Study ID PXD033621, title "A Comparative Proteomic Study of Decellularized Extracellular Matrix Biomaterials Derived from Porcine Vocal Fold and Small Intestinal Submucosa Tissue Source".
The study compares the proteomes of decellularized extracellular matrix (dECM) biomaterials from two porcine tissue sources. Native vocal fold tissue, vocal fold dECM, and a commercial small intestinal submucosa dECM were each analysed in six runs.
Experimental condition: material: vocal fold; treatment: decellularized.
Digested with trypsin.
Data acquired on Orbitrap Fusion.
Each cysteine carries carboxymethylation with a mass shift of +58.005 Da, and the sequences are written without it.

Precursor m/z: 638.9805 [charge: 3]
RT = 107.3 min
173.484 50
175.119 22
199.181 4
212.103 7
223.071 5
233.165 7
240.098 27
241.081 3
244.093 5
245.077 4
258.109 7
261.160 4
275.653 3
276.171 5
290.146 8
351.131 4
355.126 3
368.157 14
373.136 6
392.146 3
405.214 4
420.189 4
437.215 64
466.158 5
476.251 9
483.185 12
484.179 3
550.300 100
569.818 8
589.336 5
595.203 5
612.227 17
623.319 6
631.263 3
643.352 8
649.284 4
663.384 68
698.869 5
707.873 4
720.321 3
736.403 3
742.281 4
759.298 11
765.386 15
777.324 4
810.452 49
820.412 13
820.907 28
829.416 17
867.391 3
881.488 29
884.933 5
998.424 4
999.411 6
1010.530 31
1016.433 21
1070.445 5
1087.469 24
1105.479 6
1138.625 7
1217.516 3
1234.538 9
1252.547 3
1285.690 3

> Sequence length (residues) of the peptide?
The peptide has 15 residues.

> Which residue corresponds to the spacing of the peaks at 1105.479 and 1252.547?
Spacing 147.068 -> phenylalanine (F), residue mass 147.068.

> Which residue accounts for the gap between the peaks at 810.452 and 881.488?
The residue matching the gap of 71.036 is alanine (A), residue mass 71.037.

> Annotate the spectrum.
- y1 +R, 175.119
- y2 +D, 290.146
- y3 +F, 437.215
- y4 +L, 550.300
- y4 2+, 275.653
- y5 +L, 663.384
- y6 +F, 810.452
- y7 +A, 881.488
- y8 +E, 1010.530
- y9 +K, 1138.625
- y9 2+, 569.818
- y10 +F, 1285.690
- y10 2+, 643.352
- y11 2+ +E, 707.873
- y12 2+ +D, 765.386
- y13 2+ +Q, 829.416
- b2 +EQ, 258.109
- b9, 1105.479
- b10 +F, 1252.547
- y3-NH3, 420.189
- y11-H2O 2+, 698.869
- y13-H2O 2+, 820.412
- y13-NH3 2+, 820.907
- y14-NH3 2+, 884.933
- b2-H2O, 240.098
- b2-NH3, 241.081
- b3-H2O, 368.157
- b4-H2O, 483.185
- b5-H2O, 612.227
- b6-H2O, 759.298
- b8-H2O, 1016.433
- b9-H2O, 1087.469
- b10-H2O, 1234.538
- int FL-CO, 233.165
- int QD, 244.093
- int DE, 245.077
- int FL, 261.160
- int FK, 276.171
- int QDE-H2O, 355.126
- int QDE, 373.136
- int DEF, 392.146
- int EFK, 405.214
- int FKEA, 476.251

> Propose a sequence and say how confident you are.
EQQDEFKEAFLLFDR, almost certain

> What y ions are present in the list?
y1, y2, y3, y4, y5, y6, y7, y8, y9, y10, y11, y12 and y13.

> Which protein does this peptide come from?
Myosin light chain 1/3, skeletal muscle isoform (A0A4X1UWV2), residues 173 to 187 (shared; other genes: 6).

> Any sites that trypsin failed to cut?
1 missed: after K7.